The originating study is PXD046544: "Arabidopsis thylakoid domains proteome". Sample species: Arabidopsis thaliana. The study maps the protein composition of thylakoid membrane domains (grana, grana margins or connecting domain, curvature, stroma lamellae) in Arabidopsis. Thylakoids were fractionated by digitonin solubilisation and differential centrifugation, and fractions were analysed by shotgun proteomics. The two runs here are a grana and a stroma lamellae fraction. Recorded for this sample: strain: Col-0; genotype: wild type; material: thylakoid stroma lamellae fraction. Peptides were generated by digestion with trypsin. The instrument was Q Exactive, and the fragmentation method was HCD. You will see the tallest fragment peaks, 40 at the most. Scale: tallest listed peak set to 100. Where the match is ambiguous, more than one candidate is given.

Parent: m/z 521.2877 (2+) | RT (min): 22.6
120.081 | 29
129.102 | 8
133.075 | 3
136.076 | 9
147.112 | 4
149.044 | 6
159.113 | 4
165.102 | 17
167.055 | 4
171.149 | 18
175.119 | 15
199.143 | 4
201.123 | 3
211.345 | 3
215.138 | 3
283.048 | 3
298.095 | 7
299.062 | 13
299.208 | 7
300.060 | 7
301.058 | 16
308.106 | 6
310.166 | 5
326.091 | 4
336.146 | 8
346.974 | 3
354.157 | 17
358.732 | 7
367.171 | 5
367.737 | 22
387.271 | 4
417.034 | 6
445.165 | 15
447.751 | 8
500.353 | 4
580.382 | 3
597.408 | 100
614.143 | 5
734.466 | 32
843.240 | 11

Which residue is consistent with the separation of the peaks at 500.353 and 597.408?
Here the gap is 97.055, a match for proline (P) with its residue mass of 97.053.

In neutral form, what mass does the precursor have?
Taking the proton mass 1.00728 off the m/z and then multiplying by 2 gives 1040.561 Da.

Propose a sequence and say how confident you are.
FC[Carbamidomethyl]HPILVR (prob. 99%)

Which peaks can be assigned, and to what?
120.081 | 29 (imm. F)
129.102 | 8 (unknown)
133.075 | 3 (unknown)
136.076 | 9 (unknown)
147.112 | 4 (unknown)
149.044 | 6 (unknown)
159.113 | 4 (unknown)
165.102 | 17 (unknown)
167.055 | 4 (unknown)
171.149 | 18 (unknown)
175.119 | 15 (y1)
199.143 | 4 (unknown)
201.123 | 3 (unknown)
211.345 | 3 (unknown)
215.138 | 3 (unknown)
283.048 | 3 (unknown)
298.095 | 7 (C[Carbamidomethyl]H internal)
299.062 | 13 (unknown)
299.208 | 7 (y5 2+)
300.060 | 7 (unknown)
301.058 | 16 (unknown)
308.106 | 6 (b2)
310.166 | 5 (unknown)
326.091 | 4 (unknown)
336.146 | 8 (unknown)
346.974 | 3 (unknown)
354.157 | 17 (unknown)
358.732 | 7 (unknown)
367.171 | 5 (unknown)
367.737 | 22 (y6 2+)
387.271 | 4 (y3)
417.034 | 6 (unknown)
445.165 | 15 (b3)
447.751 | 8 (y7 2+)
500.353 | 4 (y4)
580.382 | 3 (y5-NH3)
597.408 | 100 (y5)
614.143 | 5 (unknown)
734.466 | 32 (y6)
843.240 | 11 (unknown)

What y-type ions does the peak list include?
y1, y3, y4, y5, y6 and y7.